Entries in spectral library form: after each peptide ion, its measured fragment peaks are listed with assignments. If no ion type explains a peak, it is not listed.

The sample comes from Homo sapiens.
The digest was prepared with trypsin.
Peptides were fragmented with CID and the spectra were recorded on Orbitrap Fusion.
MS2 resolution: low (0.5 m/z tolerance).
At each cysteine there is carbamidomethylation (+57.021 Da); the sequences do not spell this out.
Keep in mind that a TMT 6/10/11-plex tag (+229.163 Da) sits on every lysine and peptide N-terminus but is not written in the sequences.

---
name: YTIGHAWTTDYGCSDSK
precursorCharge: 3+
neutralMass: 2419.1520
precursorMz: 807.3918
x: [401.65, 437.21, 494.33, 580.72, 664.46, 665.49, 773.41, 775.22, 825.35, 872.35, 873.54, 878.82, 882.26, 922.15, 979.84, 1045.27, 1046.29, 1058.31, 1059.37, 1160.21, 1261.32, 1262.30, 1362.47, 1363.51]
y: [503, 676, 71, 341, 311, 544, 199, 294, 254, 376, 189, 435, 1000, 127, 487, 512, 271, 96, 70, 259, 242, 159, 226, 182]
label: ["b5++", "b6++", "b2+", "y8++ or b8++", "b4+", "y4+", "a5+", "y11++", "y5+", "b6+", "b6+ 13C", "y13++ or b13++", "y6+", "b14++", "b15++", "y7+", "y7+ 13C", "b7+", "b7+ 13C", "y8+", "y9+", "y9+ 13C", "y10+", "y10+ 13C"]
Reliability: very strong, 99%